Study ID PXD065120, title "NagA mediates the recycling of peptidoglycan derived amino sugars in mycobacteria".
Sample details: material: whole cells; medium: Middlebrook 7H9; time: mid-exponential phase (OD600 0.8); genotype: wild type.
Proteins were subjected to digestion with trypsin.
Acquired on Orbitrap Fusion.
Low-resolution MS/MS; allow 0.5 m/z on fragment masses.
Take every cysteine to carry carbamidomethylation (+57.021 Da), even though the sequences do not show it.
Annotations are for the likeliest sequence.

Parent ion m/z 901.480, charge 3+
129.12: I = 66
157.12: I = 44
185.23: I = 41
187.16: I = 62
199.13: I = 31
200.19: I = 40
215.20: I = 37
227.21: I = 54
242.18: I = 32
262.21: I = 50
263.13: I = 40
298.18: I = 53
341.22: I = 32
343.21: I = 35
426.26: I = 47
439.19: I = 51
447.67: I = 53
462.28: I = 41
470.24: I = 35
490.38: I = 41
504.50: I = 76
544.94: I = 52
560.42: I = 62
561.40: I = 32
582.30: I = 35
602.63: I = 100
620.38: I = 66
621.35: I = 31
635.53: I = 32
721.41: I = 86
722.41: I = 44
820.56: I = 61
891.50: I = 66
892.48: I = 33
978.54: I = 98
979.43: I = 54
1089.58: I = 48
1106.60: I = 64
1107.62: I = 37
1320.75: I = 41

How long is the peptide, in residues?
A total of 26 residues.

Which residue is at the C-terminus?
Lysine, symbol K.

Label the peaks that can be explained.
262.21 y2; 462.28 y4; 620.38 y6; 721.41 y7; 820.56 y8; 891.50 y9; 978.54 y10; 1106.60 y11; 1320.75 y13; 560.42 b5; 635.53 b12++; 129.12 y1-H2O; 621.35 y6 M+1; 722.41 y7 M+1; 892.48 y9 M+1; 979.43 y10 M+1

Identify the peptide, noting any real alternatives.
FDPEAKPGISNLLTIQSAVTGTTVDK (0.99)

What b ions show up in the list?
b5 and b12.

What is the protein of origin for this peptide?
Tryptophan--tRNA ligase (trpS, A0QSZ6), residues 238 to 263.